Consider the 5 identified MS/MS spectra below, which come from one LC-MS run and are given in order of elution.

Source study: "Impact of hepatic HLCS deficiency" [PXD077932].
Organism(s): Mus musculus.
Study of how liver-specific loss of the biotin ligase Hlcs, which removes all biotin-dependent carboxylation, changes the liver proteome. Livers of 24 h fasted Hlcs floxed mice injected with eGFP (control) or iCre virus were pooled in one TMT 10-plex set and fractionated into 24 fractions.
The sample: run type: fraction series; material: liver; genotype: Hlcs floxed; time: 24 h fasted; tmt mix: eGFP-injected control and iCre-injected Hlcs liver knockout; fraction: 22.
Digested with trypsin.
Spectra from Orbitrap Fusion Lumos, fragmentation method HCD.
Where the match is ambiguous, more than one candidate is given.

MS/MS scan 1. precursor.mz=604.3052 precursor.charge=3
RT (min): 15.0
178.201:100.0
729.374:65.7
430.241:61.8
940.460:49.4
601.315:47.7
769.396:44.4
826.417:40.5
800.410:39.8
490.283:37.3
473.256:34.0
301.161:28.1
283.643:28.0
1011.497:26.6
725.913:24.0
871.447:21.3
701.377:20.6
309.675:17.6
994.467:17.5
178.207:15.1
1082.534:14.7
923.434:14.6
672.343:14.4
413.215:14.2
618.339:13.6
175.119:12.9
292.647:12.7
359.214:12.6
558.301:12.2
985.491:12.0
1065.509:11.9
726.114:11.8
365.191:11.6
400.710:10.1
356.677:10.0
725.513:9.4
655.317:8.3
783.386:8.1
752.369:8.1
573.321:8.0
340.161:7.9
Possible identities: {"[TMT6plex]-ENQQAANGPNQPSAR": "99%"}
Molecular formula: C70[13C]4H120N25[15N]O27
Calculated monoisotopic mass: 1809.8921 Da
Error: +0.9 ppm
Stretches of unproven order: P12-A14
Assignments:
* 175.12 = y1
* 340.16 = PNQ internal
* 359.21 = b1
* 413.22 = y4-NH3
* 430.24 = y4
* 473.26 = b2
* 558.30 = y5
* 573.32 = a3
* 601.32 = b3
* 655.32 = y6-NH3
* 672.34 = y6
* 701.38 = a4
* 729.37 = b4
* 752.37 = y7-NH3
* 769.40 = y7
* 783.39 = b5-NH3
* 800.41 = b5
* 826.42 = y8
* 871.45 = b6
* 923.43 = y9-NH3
* 940.46 = y9
* 985.49 = b7
* 994.47 = y10-NH3
* 1011.50 = y10
* 1065.51 = y11-NH3
* 1082.53 = y11

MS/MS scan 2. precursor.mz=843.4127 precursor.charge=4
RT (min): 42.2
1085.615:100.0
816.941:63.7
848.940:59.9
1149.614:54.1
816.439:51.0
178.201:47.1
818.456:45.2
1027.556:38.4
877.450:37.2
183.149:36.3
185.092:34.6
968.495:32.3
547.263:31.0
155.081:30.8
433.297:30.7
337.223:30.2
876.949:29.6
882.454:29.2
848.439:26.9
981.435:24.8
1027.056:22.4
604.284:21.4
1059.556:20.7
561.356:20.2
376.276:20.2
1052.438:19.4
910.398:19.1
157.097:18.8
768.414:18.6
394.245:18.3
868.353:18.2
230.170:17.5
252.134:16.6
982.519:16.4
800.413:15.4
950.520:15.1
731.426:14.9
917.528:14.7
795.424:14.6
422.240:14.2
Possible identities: {"[Acetyl]-AAPSPSGGGGSGGGGGTPGPIGPPASGHPAVSSM[Oxidation]QGK[TMT6plex]": "90%"}
Molecular formula: C138[13C]4H225N42[15N]O50S
Calculated monoisotopic mass: 3369.6211 Da
Error: +0.2 ppm
Protein: Dual specificity mitogen-activated protein kinase kinase 4 (Map2k4, P47809)
Protein's organism: Mus musculus
Stretches of unproven order: A1-A2, P3-I21, P23-H28, P29-V31, S33-M34
Assignments:
* 157.10 = a2
* 185.09 = b2
* 230.17 = cleaved tag
* 252.13 = PGP internal
* 376.28 = y1
* 422.24 = PGPIG internal
* 433.30 = y2
* 547.26 = PPASGH internal
* 561.36 = y3
* 731.43 = y5-CH4SO
* 795.42 = y5
* 816.44 = y15-CH4SO++
* 816.94 = y15-CH4SO++ iso1
* 818.46 = y6-CH4SO
* 848.44 = y15++
* 876.95 = y16++
* 877.45 = y16++ iso1
* 882.45 = y6
* 917.53 = y7-CH4SO
* 1085.62 = y9-CH4SO
* 1149.61 = y9

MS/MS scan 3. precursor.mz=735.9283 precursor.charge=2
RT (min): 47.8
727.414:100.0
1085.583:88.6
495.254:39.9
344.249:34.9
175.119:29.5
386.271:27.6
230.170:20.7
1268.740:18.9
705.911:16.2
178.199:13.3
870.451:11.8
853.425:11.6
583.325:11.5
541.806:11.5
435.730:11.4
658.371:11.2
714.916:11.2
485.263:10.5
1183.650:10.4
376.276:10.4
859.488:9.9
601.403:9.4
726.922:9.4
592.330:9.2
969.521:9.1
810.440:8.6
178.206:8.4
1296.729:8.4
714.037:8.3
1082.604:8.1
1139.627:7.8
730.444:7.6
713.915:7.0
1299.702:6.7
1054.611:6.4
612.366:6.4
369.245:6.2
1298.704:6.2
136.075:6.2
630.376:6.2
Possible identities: {"[TMT6plex]-RPEEEVLTLR": "99%"}
Molecular formula: C61[13C]4H112N17[15N]O20
Calculated monoisotopic mass: 1469.8405 Da
Error: +1.1 ppm
Protein: Eukaryotic translation initiation factor 5B (Eif5b, Q05D44)
Protein's organism: Mus musculus
Stretches of unproven order: P2-E3
Assignments:
* 175.12 = y1
* 230.17 = cleaved tag
* 386.27 = b1
* 435.73 = b5++
* 485.26 = b6++
* 541.81 = b7++
* 583.33 = b8-H2O++
* 592.33 = b8++
* 601.40 = y5
* 612.37 = b3
* 726.92 = prec-H2O++
* 727.41 = prec-NH3++
* 730.44 = y6
* 853.43 = b5-NH3
* 859.49 = y7
* 870.45 = b5
* 969.52 = b6
* 1054.61 = a7
* 1082.60 = b7
* 1085.58 = y9
* 1183.65 = b8
* 1268.74 = a9
* 1296.73 = b9

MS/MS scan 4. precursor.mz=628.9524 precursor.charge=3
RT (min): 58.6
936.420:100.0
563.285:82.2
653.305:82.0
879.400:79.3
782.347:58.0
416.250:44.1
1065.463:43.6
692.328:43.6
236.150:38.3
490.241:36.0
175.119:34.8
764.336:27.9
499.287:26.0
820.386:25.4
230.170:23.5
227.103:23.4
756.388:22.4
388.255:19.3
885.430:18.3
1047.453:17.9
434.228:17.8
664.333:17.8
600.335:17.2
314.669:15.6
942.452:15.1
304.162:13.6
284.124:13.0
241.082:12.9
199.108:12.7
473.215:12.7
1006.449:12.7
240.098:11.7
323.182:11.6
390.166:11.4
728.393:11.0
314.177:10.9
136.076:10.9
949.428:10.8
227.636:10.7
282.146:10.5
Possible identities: {"[TMT6plex]-WM[Oxidation]EQEGPEYWER": "99%"}
Molecular formula: C82[13C]4H118N19[15N]O26S
Calculated monoisotopic mass: 1883.8351 Da
Error: +0.1 ppm
Stretches of unproven order: none
Assignments:
* 136.08 = immonium Y
* 175.12 = y1
* 199.11 = PE-CO internal
* 227.10 = PE internal
* 230.17 = cleaved tag
* 284.12 = EGP internal
* 304.16 = y2
* 388.26 = a1
* 390.17 = PEY internal
* 416.25 = b1
* 473.22 = y3-NH3
* 490.24 = y3
* 499.29 = b2-CH4SO
* 563.29 = b2
* 653.31 = y4
* 664.33 = a3
* 692.33 = b3
* 756.39 = b4-CH4SO
* 764.34 = y5-H2O
* 782.35 = y5
* 820.39 = b4
* 879.40 = y6
* 885.43 = b5-CH4SO
* 936.42 = y7
* 942.45 = b6-CH4SO
* 949.43 = b5
* 1006.45 = b6
* 1047.45 = y8-H2O
* 1065.46 = y8

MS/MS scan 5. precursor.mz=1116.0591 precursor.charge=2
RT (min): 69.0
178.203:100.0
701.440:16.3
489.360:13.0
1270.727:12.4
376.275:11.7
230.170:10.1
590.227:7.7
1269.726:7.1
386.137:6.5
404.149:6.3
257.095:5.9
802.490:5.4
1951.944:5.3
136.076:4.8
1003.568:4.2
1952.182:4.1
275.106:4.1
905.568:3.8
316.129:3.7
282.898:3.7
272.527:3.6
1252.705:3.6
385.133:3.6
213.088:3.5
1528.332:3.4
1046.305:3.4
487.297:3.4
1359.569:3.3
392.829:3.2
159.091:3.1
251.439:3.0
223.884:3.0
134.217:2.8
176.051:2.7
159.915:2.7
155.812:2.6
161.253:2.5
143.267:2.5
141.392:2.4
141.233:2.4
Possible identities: {"[Acetyl]-MTEWEAATPAVAETPDIK[TMT6plex]": "90%"}
Molecular formula: C96[13C]4H156N21[15N]O33S
Calculated monoisotopic mass: 2230.1030 Da
Error: +0.3 ppm
Protein: Small ribosomal subunit protein uS7 (Rps5, P97461)
Protein's organism: Mus musculus
Stretches of unproven order: M1-T2, E5-T8, P9-E13, P15-D16
Assignments:
* 159.09 = immonium W
* 230.17 = cleaved tag
* 257.10 = b2-H2O
* 275.11 = b2
* 376.28 = y1
* 386.14 = b3-H2O
* 404.15 = b3
* 489.36 = y2
* 590.23 = b4
* 701.44 = y4
* 802.49 = y5
* 1252.71 = y10-NH3
* 1269.73 = y10